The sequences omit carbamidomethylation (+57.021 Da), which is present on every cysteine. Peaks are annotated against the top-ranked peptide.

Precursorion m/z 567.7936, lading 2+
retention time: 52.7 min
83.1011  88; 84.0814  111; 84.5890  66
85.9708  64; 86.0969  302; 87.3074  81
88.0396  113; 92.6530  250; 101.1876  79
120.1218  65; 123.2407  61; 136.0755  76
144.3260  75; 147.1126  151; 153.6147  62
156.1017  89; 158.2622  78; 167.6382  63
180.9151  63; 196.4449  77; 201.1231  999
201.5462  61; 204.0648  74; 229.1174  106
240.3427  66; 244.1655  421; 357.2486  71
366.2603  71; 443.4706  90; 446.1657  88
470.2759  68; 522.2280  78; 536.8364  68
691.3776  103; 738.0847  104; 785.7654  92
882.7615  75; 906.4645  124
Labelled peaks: 147.1126 = y1 +K; 244.1655 = y2 +P; 357.2486 = y3 +L; 691.3776 = y6 +NGY; 906.4645 = y8 +SQ; 229.1174 = b2 +DI; 88.0396 = a1; 201.1231 = a2; 84.0814 = immonium K-NH3; 86.0969 = immonium L/I; 136.0755 = immonium Y
Candidate peptides:
1. DISQNGYLPK, probability 99%
Formula: C50H79N13O17; Monoisotopic mass: 1133.5717 Da; Precursor mass error: +0.8 ppm; Explained intensity: 54%; Source protein: Plakophilin 1b (PKP1, A0A671YUV4); Position in protein: 697-706; Measured neutral mass: 1133.573 Da; Residues the ladder does not order: D1-I2, S3-Q4, N5-Y7

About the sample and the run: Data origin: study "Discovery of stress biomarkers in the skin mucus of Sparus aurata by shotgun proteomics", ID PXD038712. The sample analysed here came from Sparus aurata. Recorded for this sample: material: skin mucus; treatment: hypoxia. The peptides come from proteins digested with trypsin. MS instrument: Q Exactive.